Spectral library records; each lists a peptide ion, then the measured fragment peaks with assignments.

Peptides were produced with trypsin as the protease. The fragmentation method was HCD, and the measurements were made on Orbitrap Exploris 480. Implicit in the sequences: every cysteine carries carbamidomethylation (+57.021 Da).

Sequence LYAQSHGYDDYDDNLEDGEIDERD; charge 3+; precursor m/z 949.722
[136.077,70] imm Y;
[187.073,6] internal GE;
[200.141,4];
[231.063,7] internal DD;
[249.161,48] a2;
[251.104,6] internal YD-CO;
[277.157,24] b2;
[279.099,6] internal YD;
[290.148,12] y2;
[348.194,7] b3;
[394.127,7] internal YDD;
[401.180,5] y3-H2O;
[419.191,70] y3;
[419.223,5];
[509.155,5] internal DDYD;
[534.219,34] y4;
[643.281,5];
[647.303,33] y5;
[700.346,10] b6;
[714.796,9] b12++;
[747.794,7];
[750.775,4];
[757.369,6] b7;
[758.344,6] y6-H2O;
[759.309,5];
[772.310,15] b13++;
[776.349,10] y6;
[806.823,5];
[811.822,5];
[815.358,8] y7-H2O;
[829.328,11] b14++;
[833.369,82] y7;
[863.362,6];
[874.339,8];
[885.869,8] b15++;
[920.437,7] b8;
[930.389,6] y8-H2O;
[931.380,5];
[944.399,9];
[1035.461,8] b9;
[1037.404,7] y17-NH3++;
[1059.428,20] y9-H2O;
[1068.369,5];
[1077.439,100] y9;
[1087.424,8];
[1150.494,25] b10;
[1152.436,11];
[1190.527,14] y10;
[1200.493,4];
[1267.461,10];
[1285.551,5] a11;
[1286.530,4];
[1287.546,6] y11-NH3;
[1304.567,8] y11;
[1313.550,8] b11;
[1314.559,9] b11 iso1;
[1381.500,9];
[1420.607,5];
[1428.574,9] b12;
[1543.596,19] b13;
[1640.631,5] b14-NH3;
[1657.652,21] b14;
[1913.128,5];
[2076.495,4]
Match probability: 0.99

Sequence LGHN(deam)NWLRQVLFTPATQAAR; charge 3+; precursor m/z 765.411
[120.082,7] imm F;
[156.078,9];
[175.121,11] y1;
[178.062,7];
[195.089,12] internal GH;
[221.130,5];
[253.094,15] internal HN(deam);
[290.163,7] b3-H2O;
[308.174,28] b3;
[326.185,7];
[348.694,7] y7-H2O++;
[357.701,28] y7++;
[423.203,11] b4;
[475.734,5];
[511.271,6];
[525.273,10];
[546.304,13] y5;
[553.782,5];
[554.282,8];
[560.790,23] b9++;
[581.814,7];
[596.328,17];
[610.324,30] b10++;
[617.341,15] y6;
[652.872,5];
[655.352,7];
[666.868,20] b11++;
[683.859,6];
[703.378,10];
[706.374,7];
[708.712,18] y18+++;
[709.046,34] y18+++ iso1;
[714.394,100] y7;
[716.391,7];
[717.891,5];
[725.882,7];
[726.405,5];
[727.720,8] y19+++;
[729.918,7] y13++;
[740.405,8] b12++;
[740.902,9] b12++ iso1;
[759.412,10] prec-H2O+++;
[759.743,17] prec-NH3+++;
[790.927,5] b13++;
[791.426,7] b13++ iso1;
[815.443,34] y8;
[879.502,14] y15++;
[928.014,6] y16-NH3++;
[936.522,55] y16++;
[950.015,7];
[962.511,39] y9;
[971.034,15];
[973.014,4];
[985.032,5] y17-H2O++;
[985.536,16];
[994.036,90] y17++;
[1025.551,5];
[1062.572,5] y18++;
[1075.598,26] y10;
[1091.582,5];
[1174.655,6];
[1219.651,5] b10;
[1273.685,5];
[1302.722,6] y12
Match probability: 0.99